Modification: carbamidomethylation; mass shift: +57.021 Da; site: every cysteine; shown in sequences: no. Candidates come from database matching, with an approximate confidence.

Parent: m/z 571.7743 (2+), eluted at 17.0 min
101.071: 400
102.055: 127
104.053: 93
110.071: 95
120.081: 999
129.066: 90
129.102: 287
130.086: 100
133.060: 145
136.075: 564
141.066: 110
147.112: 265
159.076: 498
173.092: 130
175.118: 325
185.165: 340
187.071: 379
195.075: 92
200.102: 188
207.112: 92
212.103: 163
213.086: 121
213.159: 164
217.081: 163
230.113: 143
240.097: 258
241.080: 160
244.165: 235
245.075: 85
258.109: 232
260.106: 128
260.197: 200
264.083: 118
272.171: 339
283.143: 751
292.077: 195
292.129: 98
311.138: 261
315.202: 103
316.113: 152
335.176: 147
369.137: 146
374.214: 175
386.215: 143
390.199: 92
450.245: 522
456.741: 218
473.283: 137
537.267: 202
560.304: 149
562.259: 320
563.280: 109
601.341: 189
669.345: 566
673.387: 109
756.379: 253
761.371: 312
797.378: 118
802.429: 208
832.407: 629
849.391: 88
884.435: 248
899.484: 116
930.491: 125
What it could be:
1. FYACQVAQR | confident
Calculated monoisotopic mass: 1141.5339 Da | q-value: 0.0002 | From protein: Insulin-like growth factor 2 mRNA-binding protein 3 (IGF2BP3, O00425) | Location: 543-551 | Organism: Homo sapiens | Precursor neutral mass: 1141.534 Da | Specificity: one end was not made by the enzyme | Order taken from the database: F1-Y2, A7-Q8
Marked peaks: 175.118 is y1 +R | 374.214 is y3 +AQ | 473.283 is y4 +V | 601.341 is y5 +Q | 761.371 is y6 +C | 832.407 is y7 +A | 311.138 is b2 +FY | 283.143 is a2 | 101.071 is Q immonium | 120.081 is F immonium | 136.075 is Y immonium

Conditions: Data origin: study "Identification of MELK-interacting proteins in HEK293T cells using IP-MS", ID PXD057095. Taxonomy: Homo sapiens. Recorded for this sample: strain: HEK293T; material: cell lysate; extract: anti-FLAG immunoprecipitate, 3×FLAG peptide eluate; time: 48 h after transfection. The peptides result from digestion with trypsin. The spectra come from Q Exactive HF, and fragmentation was by HCD.